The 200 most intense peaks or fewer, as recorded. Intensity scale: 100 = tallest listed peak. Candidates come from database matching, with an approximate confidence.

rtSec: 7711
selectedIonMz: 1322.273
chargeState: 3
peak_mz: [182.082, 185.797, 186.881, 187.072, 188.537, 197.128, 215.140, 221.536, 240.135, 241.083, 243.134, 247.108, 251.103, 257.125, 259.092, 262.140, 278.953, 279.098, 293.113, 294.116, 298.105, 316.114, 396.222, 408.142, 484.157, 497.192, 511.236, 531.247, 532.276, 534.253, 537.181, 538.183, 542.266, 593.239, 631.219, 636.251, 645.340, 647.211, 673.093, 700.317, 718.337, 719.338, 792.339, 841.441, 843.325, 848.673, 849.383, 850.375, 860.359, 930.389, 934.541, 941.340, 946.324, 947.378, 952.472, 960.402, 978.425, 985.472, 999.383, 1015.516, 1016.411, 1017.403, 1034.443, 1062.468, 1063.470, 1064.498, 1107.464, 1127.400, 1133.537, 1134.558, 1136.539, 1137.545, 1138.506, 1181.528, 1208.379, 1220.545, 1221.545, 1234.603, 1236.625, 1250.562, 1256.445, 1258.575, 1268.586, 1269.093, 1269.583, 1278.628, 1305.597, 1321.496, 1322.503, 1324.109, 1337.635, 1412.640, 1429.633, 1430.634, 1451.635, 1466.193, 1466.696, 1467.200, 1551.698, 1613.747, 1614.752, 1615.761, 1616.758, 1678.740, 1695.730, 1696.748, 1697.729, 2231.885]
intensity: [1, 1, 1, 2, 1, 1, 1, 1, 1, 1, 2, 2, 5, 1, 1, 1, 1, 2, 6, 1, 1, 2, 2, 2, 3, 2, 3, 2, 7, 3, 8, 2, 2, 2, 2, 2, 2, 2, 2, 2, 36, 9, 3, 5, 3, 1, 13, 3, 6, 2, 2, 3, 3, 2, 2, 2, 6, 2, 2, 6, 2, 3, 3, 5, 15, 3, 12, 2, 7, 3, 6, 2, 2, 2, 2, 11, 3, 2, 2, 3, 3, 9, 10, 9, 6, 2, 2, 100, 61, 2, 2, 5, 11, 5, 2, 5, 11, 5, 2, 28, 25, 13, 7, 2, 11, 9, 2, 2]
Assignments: 262.140 (y2 +DK); 534.253 (y5 +GSQ); 718.337 (y7 +PS); 849.383 (y8 +M); 978.425 (y9 +E); 1107.464 (y10 +E); 1220.545 (y11 +L); 1551.698 (y14 +TET); 1695.730 (y16 +GS); 1268.586 (y24 2+); 1466.193 (y28 2+); 860.359 (b8); 947.378 (b9 +S); 1034.443 (b10 +S); 1429.633 (b14); 1613.747 (b16 +PS); 700.317 (y7-H2O); 960.402 (y9-H2O); 1678.740 (y16-NH3); 1324.109 (y25-NH3 2+); 843.325 (b8-NH3); 1016.411 (b10-H2O); 1017.403 (b10-NH3); 1412.640 (b14-NH3); 1697.729 (b17-NH3); 197.128 (TL-H2O internal); 215.140 (TL internal); 241.083 (EE-H2O internal); 243.134 (LE internal); 259.092 (EE internal); 396.222 (PGLQ internal); 719.338 (y7 M+1); 1221.545 (y11 M+1); 1269.093 (y24 2+ M+1); 1430.634 (b14 M+1); 1466.696 (y28 2+ M+1); 1467.200 (y28 2+ M+2); 1614.752 (b16 M+1); 1615.761 (b16 M+2); 1616.758 (b16 M+3); 1696.748 (y16 M+1)
Leading candidate: NQMGDSNISSPGLQPSTQLSNLGSTETLEEMPSGSQDK
Est. probability: 0.90
PTMs: none; Cleavages seen: 14 of 37; Source protein: mRNA-decapping enzyme 1A (DCP1A, Q9NPI6); Neutral mass: 3963.797 Da

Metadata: Source organism: Homo sapiens. Sample details: run type: fraction series; material: cell lysate tryptic digest; method: 2D SCX-RP UHPLC-MS/MS, long gradients; fraction: SCX flow-through. Protease: trypsin. Ion dissociation was performed by HCD.